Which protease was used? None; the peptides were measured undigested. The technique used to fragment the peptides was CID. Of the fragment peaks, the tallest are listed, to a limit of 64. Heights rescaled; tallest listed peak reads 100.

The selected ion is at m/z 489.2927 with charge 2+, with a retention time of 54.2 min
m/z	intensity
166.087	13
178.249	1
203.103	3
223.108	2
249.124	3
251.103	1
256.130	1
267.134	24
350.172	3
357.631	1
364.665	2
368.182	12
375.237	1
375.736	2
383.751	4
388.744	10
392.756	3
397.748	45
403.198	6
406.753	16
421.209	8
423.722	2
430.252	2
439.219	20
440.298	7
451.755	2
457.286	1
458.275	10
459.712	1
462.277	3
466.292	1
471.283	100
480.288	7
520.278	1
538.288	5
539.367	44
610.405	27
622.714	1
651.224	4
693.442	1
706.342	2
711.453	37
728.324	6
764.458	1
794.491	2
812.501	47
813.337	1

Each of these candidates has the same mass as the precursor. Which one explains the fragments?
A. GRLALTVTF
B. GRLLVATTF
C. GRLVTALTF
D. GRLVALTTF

Which one? B, GRLLVATTF.

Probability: 99%
Explained peaks:
  166.087 y1
  203.103 int. TT
  249.124 y2-H2O
  267.134 y2
  350.172 y3-H2O
  368.182 y3
  397.748 b8-H2O++
  406.753 b8++
  421.209 y4-H2O
  439.219 y4
  440.298 b4
  480.288 prec-H2O++
  520.278 y5-H2O
  538.288 y5
  539.367 b5
  610.405 b6
  693.442 b7-H2O
  711.453 b7
  764.458 y7
  794.491 b8-H2O
  812.501 b8